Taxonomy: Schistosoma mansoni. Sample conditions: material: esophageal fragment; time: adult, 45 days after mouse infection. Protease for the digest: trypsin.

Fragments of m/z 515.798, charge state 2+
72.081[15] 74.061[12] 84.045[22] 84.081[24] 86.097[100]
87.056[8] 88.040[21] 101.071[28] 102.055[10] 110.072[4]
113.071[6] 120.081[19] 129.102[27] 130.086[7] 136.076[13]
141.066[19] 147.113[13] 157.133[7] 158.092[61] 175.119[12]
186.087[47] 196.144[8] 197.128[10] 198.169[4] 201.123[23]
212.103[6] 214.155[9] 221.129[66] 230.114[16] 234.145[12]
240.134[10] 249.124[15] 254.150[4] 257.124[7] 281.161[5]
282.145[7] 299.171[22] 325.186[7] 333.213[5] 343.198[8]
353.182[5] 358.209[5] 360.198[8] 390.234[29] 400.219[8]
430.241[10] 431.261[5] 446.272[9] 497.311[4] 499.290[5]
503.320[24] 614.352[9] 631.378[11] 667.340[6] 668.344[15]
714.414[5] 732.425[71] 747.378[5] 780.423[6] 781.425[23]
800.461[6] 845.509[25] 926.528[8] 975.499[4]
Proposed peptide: NAITQIGVSK [confident]
Modifications: none; Theoretical neutral mass: 1029.5819 Da; Matched intensity: 62%; Bonds covered: 8 of 9; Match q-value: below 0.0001; From protein: SH3_10 domain-containing protein (A0A5K4F489); Location: 597-606; Taxon: Schistosoma mansoni; Neutral mass: 1029.581 Da; Stretches of unproven order: N1-A2
Matched peaks: immonium V (72.081) | immonium T (74.061) | immonium Q-NH3 (84.045) | immonium K-NH3 (84.081) | immonium L/I (86.097) | a1 (87.056) | immonium Q (101.071) | y1-H2O (129.102) | y1-NH3 (130.086) | y1 (147.113) | a2 (158.092) | b2 (186.087) | internal-TQ-H2O (212.103) | internal-TQ (230.114) | y2 (234.145) | b3-H2O (281.161) | b3-NH3 (282.145) | b3 (299.171) | internal-ITQ-H2O (325.186) | y3 (333.213) | internal-ITQ (343.198) | y4 (390.234) | b4 (400.219) | y5 (503.320) | y6-NH3 (614.352) | y6 (631.378) | y7-H2O (714.414) | y7 (732.425) | b8-NH3 (780.423) | y8 (845.509)